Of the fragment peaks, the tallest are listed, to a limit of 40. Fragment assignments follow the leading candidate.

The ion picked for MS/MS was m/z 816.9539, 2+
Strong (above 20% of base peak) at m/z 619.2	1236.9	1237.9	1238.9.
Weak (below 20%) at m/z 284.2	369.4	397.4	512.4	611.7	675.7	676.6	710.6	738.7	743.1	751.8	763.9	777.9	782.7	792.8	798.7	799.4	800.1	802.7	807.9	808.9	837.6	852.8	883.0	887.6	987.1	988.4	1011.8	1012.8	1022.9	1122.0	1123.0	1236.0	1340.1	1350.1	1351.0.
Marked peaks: 284.2 (b3) | 369.4 (a4) | 397.4 (b4) | 512.4 (y3) | 611.7 (y4) | 619.2 (y10^2) | 675.7 (y11^2) | 710.6 (y5) | 852.8 (b8) | 1011.8 (y8) | 1022.9 (b10) | 1122.0 (b11) | 1123.0 (b11 iso1) | 1236.9 (y10) | 1237.9 (y10 iso1) | 1340.1 (b12) | 1350.1 (y11) | 1351.0 (y11 iso1)
Call: IGIIPQETAVVW[+31.9898]FK
Confidence: 0.90
Other possibilities: none close
Modified residues: dioxidation on W12
Formula: C78H121N17O21
Bonds covered: 8 of 13
Protein match: Chlorophyll a-b binding protein, chloroplastic (Lhca3-2, D8TDJ6)
Protein positions: 129-142
Precursor neutral mass: 1631.893 Da
Order not shown by the fragments: I1-I3, P5-Q6, E7-T8, F13-K14

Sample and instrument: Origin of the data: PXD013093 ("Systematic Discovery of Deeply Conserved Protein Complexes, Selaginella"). The sample comes from Selaginella moellendorffii. The proteins were cleaved with trypsin. For these measurements the instrument was Orbitrap Fusion Lumos. Low-resolution MS/MS; allow 0.5 m/z on fragment masses.